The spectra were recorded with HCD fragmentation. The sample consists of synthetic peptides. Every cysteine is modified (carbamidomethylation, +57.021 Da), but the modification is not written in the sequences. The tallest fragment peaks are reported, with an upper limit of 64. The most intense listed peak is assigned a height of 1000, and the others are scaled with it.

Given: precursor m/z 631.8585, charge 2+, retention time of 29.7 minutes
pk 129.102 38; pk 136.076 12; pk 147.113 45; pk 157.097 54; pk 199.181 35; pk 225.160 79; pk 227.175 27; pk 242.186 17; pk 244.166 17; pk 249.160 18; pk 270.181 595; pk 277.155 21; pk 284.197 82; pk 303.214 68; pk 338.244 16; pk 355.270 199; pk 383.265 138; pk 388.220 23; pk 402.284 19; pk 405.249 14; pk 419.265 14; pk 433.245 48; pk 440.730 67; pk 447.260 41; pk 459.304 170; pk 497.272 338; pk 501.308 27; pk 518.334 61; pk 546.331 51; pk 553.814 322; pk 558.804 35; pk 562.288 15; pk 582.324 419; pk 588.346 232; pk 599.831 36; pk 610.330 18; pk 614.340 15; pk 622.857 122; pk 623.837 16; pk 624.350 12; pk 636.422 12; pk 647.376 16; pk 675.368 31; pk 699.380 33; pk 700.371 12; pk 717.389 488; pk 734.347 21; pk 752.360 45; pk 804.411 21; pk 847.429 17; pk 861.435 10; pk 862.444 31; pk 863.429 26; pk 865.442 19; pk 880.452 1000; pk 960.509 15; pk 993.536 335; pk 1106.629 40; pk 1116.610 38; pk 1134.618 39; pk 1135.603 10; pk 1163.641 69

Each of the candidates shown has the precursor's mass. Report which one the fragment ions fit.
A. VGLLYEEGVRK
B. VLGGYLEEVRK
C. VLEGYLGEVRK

Answer: A
Matched fragment ions of the b and y series: 24 for A, 12 for B and 12 for C.

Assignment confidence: confident, 99%
Interpreted peaks:
a(2)+	129.102
Y immonium	136.076
y(1)+	147.113
b(2)+	157.097
LL-CO internal	199.181
LL internal	227.175
a(3)+	242.186
LY-CO internal	249.160
b(3)+	270.181
LY internal	277.155
GLL internal	284.197
y(2)+	303.214
a(4)+	355.270
b(4)+	383.265
y(3)+	402.284
y(7)++	440.730
GLLY internal	447.260
y(4)+	459.304
y(8)++	497.272
a(5)+	518.334
b(5)+	546.331
y(9)++	553.814
b(10)++	558.804
y(10)++	582.324
y(5)+	588.346
p-H2O++	622.857
a(6)+	647.376
b(6)+	675.368
y(6)-H2O+	699.380
y(6)+	717.389
b(7)+	804.411
b(8)+	861.435
y(7)-H2O+	862.444
y(7)-NH3+	863.429
y(7)+	880.452
b(9)+	960.509
y(8)+	993.536
y(9)+	1106.629
b(10)+	1116.610
y(10)+	1163.641